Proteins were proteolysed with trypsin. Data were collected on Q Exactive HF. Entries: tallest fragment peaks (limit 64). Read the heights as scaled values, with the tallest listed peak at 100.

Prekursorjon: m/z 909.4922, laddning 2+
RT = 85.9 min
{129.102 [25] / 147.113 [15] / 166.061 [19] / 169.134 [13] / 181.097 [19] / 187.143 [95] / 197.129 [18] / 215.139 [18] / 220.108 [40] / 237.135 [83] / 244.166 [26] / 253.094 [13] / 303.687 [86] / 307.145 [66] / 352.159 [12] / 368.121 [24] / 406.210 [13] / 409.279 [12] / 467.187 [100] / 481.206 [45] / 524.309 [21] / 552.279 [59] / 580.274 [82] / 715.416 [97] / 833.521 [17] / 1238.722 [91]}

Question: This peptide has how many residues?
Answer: 16 residues.

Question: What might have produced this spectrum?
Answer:
1) VHDDLPVVLDPVLVC[Carbamidomethyl]K	99%

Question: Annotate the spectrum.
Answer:
129.102 y1-H2O
147.113 y1
169.134 PV-CO internal
197.129 PV internal
237.135 b2
253.094 HD internal
307.145 y2
352.159 b3
368.121 HDD internal
406.210 y3
409.279 LPVV internal
467.187 b4
481.206 HDDL internal
524.309 PVVLD internal
552.279 a5
580.274 b5
715.416 y6
1238.722 y11

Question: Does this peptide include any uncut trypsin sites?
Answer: Count: 0.